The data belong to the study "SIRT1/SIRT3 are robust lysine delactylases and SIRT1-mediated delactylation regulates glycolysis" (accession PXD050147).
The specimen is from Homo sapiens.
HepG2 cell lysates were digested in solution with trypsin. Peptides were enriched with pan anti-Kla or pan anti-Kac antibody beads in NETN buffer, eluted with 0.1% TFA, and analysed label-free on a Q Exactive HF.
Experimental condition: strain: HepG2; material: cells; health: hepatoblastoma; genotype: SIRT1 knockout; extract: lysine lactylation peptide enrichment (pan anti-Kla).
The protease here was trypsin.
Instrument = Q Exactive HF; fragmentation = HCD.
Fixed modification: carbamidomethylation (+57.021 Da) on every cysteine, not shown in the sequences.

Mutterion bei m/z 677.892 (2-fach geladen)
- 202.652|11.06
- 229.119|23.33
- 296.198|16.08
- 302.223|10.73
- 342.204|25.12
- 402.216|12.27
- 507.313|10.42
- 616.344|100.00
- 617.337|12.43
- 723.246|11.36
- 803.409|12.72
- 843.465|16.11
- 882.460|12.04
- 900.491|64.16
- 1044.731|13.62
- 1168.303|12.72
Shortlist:
* LDLLGNLPGSK[Lactyl]R 40%
Ions assigned: [(229.12, "b2"), (342.20, "b3"), (616.34, "y5"), (843.47, "y7"), (900.49, "y8")]